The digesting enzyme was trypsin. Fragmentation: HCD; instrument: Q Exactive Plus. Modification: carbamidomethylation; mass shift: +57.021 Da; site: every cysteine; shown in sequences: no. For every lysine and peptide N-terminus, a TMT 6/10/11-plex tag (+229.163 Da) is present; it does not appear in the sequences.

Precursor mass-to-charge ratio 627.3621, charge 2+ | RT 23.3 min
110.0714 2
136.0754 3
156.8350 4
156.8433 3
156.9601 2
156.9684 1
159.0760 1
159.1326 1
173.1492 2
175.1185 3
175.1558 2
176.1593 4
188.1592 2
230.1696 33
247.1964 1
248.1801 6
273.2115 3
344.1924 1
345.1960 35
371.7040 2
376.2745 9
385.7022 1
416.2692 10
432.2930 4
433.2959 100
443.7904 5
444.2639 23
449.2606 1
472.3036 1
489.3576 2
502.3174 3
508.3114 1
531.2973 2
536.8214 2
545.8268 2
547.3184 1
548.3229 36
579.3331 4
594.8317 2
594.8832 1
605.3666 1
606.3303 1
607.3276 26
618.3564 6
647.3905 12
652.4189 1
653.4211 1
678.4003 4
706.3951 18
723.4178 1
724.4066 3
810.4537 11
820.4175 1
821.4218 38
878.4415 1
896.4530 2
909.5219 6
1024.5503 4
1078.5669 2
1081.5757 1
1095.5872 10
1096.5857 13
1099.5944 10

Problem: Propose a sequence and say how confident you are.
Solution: DVYVN[Deamidated]GK
Confidence in the match: 0.99

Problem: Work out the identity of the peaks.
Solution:
376.27 y1
433.30 y2
548.32 y3
647.39 y4
810.45 y5
909.52 y6
345.20 b1
444.26 b2
607.33 b3
706.40 b4
821.42 b5
878.44 b6
531.30 y3-NH3
416.27 a2
579.33 a3
678.40 a4
618.36 precursor-H2O²⁺
136.08 imm Y
230.17 cleaved tag